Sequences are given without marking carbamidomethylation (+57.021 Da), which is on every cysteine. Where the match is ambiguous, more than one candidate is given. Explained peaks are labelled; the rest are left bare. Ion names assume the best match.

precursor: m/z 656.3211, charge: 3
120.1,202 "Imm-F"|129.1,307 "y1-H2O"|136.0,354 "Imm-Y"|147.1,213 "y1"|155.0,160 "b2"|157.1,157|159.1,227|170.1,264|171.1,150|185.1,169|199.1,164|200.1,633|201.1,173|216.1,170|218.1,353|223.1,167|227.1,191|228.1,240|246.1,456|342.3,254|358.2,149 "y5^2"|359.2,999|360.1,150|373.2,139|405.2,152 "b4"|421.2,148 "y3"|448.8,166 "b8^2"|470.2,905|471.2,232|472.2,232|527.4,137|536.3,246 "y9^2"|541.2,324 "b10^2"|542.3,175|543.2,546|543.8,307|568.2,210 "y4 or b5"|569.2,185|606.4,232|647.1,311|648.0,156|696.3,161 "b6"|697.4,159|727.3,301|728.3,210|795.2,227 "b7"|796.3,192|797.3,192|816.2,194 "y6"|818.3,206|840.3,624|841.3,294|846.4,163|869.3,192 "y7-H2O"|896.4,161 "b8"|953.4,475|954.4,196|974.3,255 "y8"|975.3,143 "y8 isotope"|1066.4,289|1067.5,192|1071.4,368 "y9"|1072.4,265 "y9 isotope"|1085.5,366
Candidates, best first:
* GPHIYQVTPSATFFNCK - secure, 99%
Modifications: only the fixed ones | Elemental formula: C90H131N23O25S | Calculated mass: 1965.9407 Da | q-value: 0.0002 | Source protein: Proteasome subunit alpha type-1 (Prosalpha6, P12881) | Position in protein: 141-157 | Order not shown by the fragments: G1-P2, H3-I4, Y5-Q6, N15-C16

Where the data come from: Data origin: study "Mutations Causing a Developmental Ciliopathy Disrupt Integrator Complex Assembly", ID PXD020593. Organisms in this study: Drosophila melanogaster and Homo sapiens. Digestion: trypsin. MS instrument: Orbitrap Fusion. Fragment m/z values are accurate only to about 0.5.